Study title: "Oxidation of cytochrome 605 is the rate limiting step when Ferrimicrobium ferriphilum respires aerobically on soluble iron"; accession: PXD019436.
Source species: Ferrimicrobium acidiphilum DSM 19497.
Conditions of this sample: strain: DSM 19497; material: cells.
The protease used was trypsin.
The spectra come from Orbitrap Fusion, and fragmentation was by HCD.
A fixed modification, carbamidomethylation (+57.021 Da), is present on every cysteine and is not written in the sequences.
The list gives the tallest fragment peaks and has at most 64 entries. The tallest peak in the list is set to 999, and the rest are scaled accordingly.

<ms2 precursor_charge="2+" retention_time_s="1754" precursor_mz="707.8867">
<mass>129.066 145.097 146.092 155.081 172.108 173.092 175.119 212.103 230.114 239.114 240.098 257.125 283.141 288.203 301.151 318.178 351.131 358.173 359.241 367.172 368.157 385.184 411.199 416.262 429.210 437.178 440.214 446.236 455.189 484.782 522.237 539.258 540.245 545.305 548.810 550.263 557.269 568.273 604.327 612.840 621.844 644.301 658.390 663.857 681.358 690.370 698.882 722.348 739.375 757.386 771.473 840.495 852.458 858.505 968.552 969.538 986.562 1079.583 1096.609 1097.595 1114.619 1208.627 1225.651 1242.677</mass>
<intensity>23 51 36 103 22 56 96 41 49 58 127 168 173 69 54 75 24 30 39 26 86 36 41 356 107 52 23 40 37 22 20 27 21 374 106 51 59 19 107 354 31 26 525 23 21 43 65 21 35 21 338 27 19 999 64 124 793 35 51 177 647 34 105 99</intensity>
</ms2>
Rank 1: ATQQQSLLEGAIR
Certainty: 99%
Lower-ranked matches: none close
Modified residues: none; Formula: C59H103N19O21; Monoisotopic mass: 1413.7576 Da; Bonds covered: 11 of 12; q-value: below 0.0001; Source protein: Large ribosomal subunit protein uL5 (rplE, A0A0D8FXN9); Residues: 50-62; Protein's organism: Ferrimicrobium acidiphilum; Stretches of unproven order: A1-T2
Annotated peaks:
| m/z | ion |
|---|---|
| 129.066 | internal GA |
| 145.097 | a2 |
| 155.081 | b2-H2O |
| 173.092 | b2 |
| 175.119 | y1 |
| 212.103 | internal TQ-H2O |
| 230.114 | internal TQ |
| 257.125 | internal QQ |
| 283.141 | b3-H2O |
| 288.203 | y2 |
| 301.151 | b3 |
| 358.173 | internal TQQ |
| 359.241 | y3 |
| 385.184 | internal QQQ |
| 411.199 | b4-H2O |
| 416.262 | y4 |
| 429.210 | b4 |
| 484.782 | y9-H2O²⁺ |
| 539.258 | b5-H2O |
| 540.245 | b5-NH3 |
| 545.305 | y5 |
| 548.810 | y10-H2O²⁺ |
| 557.269 | b5 |
| 612.840 | y11-H2O²⁺ |
| 621.844 | y11²⁺ |
| 644.301 | b6 |
| 658.390 | y6 |
| 663.857 | y12-NH3²⁺ |
| 698.882 | precursor-H2O²⁺ |
| 739.375 | b7-H2O |
| 757.386 | b7 |
| 771.473 | y7 |
| 840.495 | y8-H2O |
| 852.458 | b8-H2O |
| 858.505 | y8 |
| 968.552 | y9-H2O |
| 969.538 | y9-NH3 |
| 986.562 | y9 |
| 1096.609 | y10-H2O |
| 1097.595 | y10-NH3 |
| 1114.619 | y10 |
| 1225.651 | y11-NH3 |
| 1242.677 | y11 |